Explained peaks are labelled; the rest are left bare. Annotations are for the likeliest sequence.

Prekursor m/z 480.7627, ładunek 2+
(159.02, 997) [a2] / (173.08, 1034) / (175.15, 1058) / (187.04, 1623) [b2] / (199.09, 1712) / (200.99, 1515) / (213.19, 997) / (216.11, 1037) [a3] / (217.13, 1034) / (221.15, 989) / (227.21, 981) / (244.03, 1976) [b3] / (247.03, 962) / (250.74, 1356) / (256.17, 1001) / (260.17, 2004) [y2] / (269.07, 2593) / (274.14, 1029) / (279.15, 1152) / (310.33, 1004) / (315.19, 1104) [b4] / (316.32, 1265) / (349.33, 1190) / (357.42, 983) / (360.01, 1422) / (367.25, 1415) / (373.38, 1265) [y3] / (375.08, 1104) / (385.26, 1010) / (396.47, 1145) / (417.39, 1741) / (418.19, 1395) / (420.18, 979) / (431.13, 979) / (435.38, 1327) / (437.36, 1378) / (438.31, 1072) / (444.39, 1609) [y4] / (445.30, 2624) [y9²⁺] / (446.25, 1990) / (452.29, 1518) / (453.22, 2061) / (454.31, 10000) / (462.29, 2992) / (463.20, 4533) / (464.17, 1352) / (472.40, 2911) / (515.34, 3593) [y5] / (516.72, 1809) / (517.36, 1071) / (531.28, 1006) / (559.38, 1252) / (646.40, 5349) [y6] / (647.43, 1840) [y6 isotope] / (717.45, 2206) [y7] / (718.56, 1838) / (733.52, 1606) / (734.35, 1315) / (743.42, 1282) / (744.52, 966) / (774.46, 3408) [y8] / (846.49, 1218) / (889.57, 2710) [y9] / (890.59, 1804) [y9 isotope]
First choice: AN[+0.9840]GAMAALLK (prob. 0.99)
Modified residues: deamidation on N2
Chemical formula: C41H73N11O13S
Calculated mass: 959.5110 Da
Error: -0.2 ppm

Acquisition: Sample conditions: organism: enrichment culture (Acetobacterium wieringae and Comamonas sp.); material: cells; medium: H2/bicarbonate minimal medium; treatment: isoprene; time: 10 days. Proteins were subjected to digestion with trypsin. Setup: Orbitrap Fusion Lumos, HCD. Fragments were measured at unit resolution, so match them within 0.5 m/z.